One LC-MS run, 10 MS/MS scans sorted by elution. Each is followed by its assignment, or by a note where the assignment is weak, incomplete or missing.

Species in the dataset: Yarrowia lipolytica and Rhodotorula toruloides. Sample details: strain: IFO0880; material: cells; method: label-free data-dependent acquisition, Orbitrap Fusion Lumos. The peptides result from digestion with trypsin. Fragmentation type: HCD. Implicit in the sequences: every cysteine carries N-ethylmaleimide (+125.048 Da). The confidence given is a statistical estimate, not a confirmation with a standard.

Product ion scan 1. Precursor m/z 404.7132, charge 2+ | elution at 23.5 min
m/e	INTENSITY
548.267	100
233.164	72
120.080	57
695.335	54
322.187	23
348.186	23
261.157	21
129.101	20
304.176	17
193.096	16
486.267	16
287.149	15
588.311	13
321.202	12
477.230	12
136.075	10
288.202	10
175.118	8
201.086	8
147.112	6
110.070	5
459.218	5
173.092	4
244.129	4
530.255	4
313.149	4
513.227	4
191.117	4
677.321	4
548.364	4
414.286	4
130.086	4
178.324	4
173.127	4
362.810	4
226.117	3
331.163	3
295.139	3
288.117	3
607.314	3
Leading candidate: LFAESNK (good, 90%)
Chemical formula: C36H57N9O12; Mass error: -1.0 ppm; Residues whose order the peaks leave open: none
Fragment annotation: y1 = 147.112, y3 = 348.186, y4 = 477.230, y6 = 695.335, b2 = 261.157, b5 = 548.267, y1-H2O = 129.101, y1-NH3 = 130.086, y2-NH3 = 244.129, y3-NH3 = 331.163, y4-H2O = 459.218, y6-H2O = 677.321, b5-H2O = 530.255, a2 = 233.164, int AE-CO = 173.092, int AE = 201.086, int AES = 288.117, F immonium = 120.080

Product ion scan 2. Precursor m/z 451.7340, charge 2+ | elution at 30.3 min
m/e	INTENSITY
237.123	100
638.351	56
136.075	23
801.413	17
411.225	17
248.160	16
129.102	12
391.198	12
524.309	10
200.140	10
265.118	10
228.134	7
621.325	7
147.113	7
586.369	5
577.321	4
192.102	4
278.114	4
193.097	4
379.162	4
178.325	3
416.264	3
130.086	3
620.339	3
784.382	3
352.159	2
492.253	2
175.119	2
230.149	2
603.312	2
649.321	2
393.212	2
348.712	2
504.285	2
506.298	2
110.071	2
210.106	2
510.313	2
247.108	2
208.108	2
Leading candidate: TYNLYTK (firm, 98%)
Chemical formula: C42H63N9O13; Mass error: -1.2 ppm; Residues whose order the peaks leave open: none
Fragment annotation: y1 = 147.113, y2 = 248.160, y3 = 411.225, y4 = 524.309, y5 = 638.351, y6 = 801.413, b2 = 265.118, b3 = 379.162, y1-H2O = 129.102, y1-NH3 = 130.086, y2-H2O = 230.149, y3-H2O = 393.212, y4-H2O = 506.298, y5-H2O = 620.339, y5-NH3 = 621.325, y6-NH3 = 784.382, b2-H2O = 247.108, a2 = 237.123, int NL-CO = 200.140, int NL = 228.134, int YN = 278.114, int YNL = 391.198, Y immonium = 136.075

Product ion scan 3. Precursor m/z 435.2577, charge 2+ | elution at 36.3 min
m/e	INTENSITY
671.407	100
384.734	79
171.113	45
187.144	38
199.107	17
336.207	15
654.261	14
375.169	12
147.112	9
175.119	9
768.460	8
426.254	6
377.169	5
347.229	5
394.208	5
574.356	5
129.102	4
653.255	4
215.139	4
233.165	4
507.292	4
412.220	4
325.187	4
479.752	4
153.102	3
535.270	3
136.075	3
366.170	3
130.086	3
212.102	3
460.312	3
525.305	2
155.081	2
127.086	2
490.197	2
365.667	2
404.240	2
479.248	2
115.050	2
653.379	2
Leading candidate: TPPNISIK (good, 95%)
Chemical formula: C39H68N10O12; Mass error: -1.1 ppm; Residues whose order the peaks leave open: S6-I7
Fragment annotation: y1 = 147.112, y3 = 347.229, y4 = 460.312, y5 = 574.356, y6 = 671.407, y6++ = 336.207, y7 = 768.460, y7++ = 384.734, b2 = 199.107, y1-H2O = 129.102, y1-NH3 = 130.086, a2 = 171.113, parent-H2O++ = 426.254, int PN = 212.102, int PNI = 325.187, int PNIS = 412.220, int PNISI = 525.305

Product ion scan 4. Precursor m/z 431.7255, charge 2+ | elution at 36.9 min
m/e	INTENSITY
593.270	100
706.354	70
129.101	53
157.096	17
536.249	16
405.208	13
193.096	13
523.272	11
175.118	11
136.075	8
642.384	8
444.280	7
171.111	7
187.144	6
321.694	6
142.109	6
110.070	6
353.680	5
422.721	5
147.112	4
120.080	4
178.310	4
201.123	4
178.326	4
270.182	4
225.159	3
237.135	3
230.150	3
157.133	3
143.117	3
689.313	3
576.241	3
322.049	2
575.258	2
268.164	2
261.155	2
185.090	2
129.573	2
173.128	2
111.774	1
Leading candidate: GVLGMTER (good, 90%)
Chemical formula: C35H63N11O12S; Mass error: -1.6 ppm; Residues whose order the peaks leave open: G1-V2, T6-E7
Fragment annotation: y1 = 175.118, y3 = 405.208, y4 = 536.249, y5 = 593.270, y6 = 706.354, y6++ = 353.680, b2 = 157.096, b3 = 270.182, y5-H2O = 575.258, y5-NH3 = 576.241, a2 = 129.101, parent-H2O++ = 422.721, int LG-CO = 143.117, int LG = 171.111

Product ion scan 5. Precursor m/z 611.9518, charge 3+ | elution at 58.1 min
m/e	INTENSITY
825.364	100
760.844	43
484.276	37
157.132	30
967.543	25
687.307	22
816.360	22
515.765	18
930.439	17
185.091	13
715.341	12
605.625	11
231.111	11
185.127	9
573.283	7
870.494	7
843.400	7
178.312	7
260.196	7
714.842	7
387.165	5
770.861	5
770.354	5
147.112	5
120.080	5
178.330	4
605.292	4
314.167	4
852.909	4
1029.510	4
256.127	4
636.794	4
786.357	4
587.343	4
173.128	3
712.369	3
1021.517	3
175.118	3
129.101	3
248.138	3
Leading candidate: AIEFCDGVVEGERER (good, 90%)
Chemical formula: C77H120N22O28S; Mass error: -1.5 ppm; Residues whose order the peaks leave open: A1-I2, G7-E14
Fragment annotation: y1 = 175.118, y9++ = 515.765, y10++ = 573.283, y11++ = 687.307, y12++ = 760.844, y13++ = 825.364, b2 = 185.127, b3 = 314.167, y13-H2O++ = 816.360, a2 = 157.132, F immonium = 120.080

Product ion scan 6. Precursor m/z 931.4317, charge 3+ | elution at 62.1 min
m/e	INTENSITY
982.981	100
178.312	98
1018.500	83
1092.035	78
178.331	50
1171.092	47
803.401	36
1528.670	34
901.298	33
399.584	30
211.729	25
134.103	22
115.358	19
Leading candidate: [Acetyl]-MDYSAFAPARPPQAGYSHGAGLASDGR (tentative, 60%)
Fragment annotation: y9 = 803.401, y20++ = 982.981, y21++ = 1018.500, y22++ = 1092.035, b14-NH3 = 1528.670

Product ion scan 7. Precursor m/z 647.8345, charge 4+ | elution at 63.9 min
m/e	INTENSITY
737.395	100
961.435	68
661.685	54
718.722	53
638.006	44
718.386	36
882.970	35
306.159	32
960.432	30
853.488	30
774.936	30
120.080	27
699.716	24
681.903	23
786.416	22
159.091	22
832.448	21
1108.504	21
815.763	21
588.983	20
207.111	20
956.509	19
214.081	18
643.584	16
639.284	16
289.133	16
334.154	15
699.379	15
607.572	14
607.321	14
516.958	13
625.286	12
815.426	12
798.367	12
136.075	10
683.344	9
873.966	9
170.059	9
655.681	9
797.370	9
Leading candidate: GSSFGGLAFTDGEGSPVEIRPRPVR (good, 90%)
Chemical formula: C113H178N34O36; Mass error: -2.1 ppm; Residues whose order the peaks leave open: G1-S2, G12-E13, G14-R25
Fragment annotation: y12++ = 681.903, y14++ = 774.936, y14+++ = 516.958, y15++ = 832.448, y16++ = 882.970, y16+++ = 588.983, y17++ = 956.509, y17+++ = 638.006, y18+++ = 661.685, y19+++ = 699.379, y20+++ = 718.386, y21+++ = 737.395, y22+++ = 786.416, y23+++ = 815.426, y16-H2O++ = 873.966, b3-H2O = 214.081, parent-NH3++++ = 643.584, F immonium = 120.080, y19+++ iso1 = 699.716, y20+++ iso1 = 718.722, y23+++ iso1 = 815.763

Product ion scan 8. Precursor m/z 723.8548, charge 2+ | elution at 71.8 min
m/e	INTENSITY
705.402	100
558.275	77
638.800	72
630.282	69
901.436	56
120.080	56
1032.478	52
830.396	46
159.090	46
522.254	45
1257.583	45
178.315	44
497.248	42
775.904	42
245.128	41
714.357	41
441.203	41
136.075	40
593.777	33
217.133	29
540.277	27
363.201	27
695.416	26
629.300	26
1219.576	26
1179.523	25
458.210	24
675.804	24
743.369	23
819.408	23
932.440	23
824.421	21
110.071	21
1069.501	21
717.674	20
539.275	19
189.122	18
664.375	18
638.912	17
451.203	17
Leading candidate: GLPFMASIPNEDR (firm, 99%)
Chemical formula: C63H99N17O20S; Mass error: -1.6 ppm; Residues whose order the peaks leave open: G1-L2, P3-F4, P9-R13
Fragment annotation: y5 = 630.282, y6 = 743.369, y7 = 830.396, y8 = 901.436, y9 = 1032.478, y11++ = 638.800, F immonium = 120.080

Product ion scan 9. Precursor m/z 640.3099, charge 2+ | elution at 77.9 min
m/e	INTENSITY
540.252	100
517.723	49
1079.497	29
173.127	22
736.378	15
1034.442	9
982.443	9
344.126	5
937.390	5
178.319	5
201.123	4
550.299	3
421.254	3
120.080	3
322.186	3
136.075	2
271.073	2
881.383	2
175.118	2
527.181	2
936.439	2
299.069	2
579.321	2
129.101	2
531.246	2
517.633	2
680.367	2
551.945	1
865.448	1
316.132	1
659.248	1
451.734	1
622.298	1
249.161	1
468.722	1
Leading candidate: none found

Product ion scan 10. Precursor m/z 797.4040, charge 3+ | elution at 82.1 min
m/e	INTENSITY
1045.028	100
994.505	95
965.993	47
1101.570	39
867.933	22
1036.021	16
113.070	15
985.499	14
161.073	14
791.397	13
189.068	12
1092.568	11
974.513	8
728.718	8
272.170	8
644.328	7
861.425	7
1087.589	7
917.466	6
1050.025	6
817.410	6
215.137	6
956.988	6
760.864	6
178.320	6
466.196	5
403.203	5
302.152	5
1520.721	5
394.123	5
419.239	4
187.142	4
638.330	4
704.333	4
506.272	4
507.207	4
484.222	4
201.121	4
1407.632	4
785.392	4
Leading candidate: no peptide assigned